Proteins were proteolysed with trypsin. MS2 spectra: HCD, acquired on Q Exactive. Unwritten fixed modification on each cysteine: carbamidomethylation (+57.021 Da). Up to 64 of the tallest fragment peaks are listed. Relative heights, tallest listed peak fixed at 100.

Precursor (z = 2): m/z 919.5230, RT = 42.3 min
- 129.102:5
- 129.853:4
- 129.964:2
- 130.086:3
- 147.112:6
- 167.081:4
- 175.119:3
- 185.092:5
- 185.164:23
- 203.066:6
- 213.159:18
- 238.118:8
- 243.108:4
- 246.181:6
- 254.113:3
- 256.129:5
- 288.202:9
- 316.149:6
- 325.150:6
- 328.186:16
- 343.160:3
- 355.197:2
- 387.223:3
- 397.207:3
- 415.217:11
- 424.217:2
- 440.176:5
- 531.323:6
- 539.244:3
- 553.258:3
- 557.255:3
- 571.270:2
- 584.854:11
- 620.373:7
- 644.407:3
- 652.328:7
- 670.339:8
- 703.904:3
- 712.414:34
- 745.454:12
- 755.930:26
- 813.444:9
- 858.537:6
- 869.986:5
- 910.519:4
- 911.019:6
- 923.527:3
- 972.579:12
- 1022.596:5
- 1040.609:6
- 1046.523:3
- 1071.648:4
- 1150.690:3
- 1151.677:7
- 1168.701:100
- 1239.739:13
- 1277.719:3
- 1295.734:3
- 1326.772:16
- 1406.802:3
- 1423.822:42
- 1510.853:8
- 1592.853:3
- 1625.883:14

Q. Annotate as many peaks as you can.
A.
147.112,y1 +K
246.181,y2 +V
531.323,y4 +RE
644.407,y5 +I
745.454,y6 +T
858.537,y7 +L
972.579,y8 +N
1071.648,y9 +V
1168.701,y10 +P
584.854,y10^2
1239.739,y11 +A
620.373,y11^2
1326.772,y12 +S
1423.822,y13 +P
712.414,y13^2
1510.853,y14 +S
755.930,y14^2
1625.883,y15 +D
813.444,y15^2
869.986,y16^2 +L
213.159,b2 +VL
328.186,b3 +D
415.217,b4 +S
670.339,b7 +PSA
1592.853,b15
129.102,y1-H2O
130.086,y1-NH3
1150.690,y10-H2O
1151.677,y10-NH3
1406.802,y13-NH3
703.904,y13-NH3^2
397.207,b4-H2O
652.328,b7-H2O
185.164,a2
387.223,a4
910.519,prec-H2O^2
167.081,int SP-H2O
185.092,int SP
203.066,int DS
238.118,int PSA-H2O
256.129,int PSA
316.149,int LDS
343.160,int SPSA
355.197,int SAPV
911.019,prec-H2O^2 M+1

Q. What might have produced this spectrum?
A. VLDSPSAPVNLTIREVK (very strong, 99%)

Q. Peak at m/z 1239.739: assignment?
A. The ion y11 accounts for m/z 1239.739: the last 11 residues (APVNLTIREVK), charge 1+.

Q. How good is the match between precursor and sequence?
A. Referenced to the computed m/z of 919.5227, the error is +0.3 ppm.

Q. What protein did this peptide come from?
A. Titin (TTN, Q8WZ42), residues 26122 to 26138.